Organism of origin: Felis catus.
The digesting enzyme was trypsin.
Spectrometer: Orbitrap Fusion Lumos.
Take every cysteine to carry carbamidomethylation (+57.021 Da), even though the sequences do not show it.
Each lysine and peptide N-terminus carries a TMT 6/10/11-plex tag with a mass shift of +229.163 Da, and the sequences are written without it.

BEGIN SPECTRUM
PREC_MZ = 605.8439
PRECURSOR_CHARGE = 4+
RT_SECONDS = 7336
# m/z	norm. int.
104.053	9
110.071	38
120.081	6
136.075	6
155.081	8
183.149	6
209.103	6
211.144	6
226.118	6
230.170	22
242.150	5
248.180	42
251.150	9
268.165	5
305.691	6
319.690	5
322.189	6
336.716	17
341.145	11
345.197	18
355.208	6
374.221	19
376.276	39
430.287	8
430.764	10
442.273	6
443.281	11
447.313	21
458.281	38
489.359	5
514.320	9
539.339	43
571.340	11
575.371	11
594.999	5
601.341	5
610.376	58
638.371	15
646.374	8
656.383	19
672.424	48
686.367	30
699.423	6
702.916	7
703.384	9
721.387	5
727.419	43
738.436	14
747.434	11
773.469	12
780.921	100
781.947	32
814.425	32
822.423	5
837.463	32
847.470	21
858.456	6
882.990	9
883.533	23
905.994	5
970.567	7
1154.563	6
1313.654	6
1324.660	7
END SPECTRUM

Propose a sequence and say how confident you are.
VNAGDQPGADLGPLITPQAK
Conf.: almost certain

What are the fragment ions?
internal PGA	226.118
whole tag	230.170
internal LGP	268.165
y4 2+	336.716
internal DQP	341.145
y1	376.276
y2-NH3	430.287
b2	443.281
y2	447.313
b3	514.320
b4	571.340
y3	575.371
prec-H2O 4+	601.341
y4	672.424
b5	686.367
y5	773.469
b6	814.425
b10	1154.563
b12	1324.660

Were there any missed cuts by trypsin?
None were missed.

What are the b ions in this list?
b2, b3, b4, b5, b6, b10 and b12.

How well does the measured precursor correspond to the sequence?
The calculated m/z comes out at 605.8442, for an error of -0.5 ppm.

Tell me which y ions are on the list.
y1, y2, y3, y4 and y5.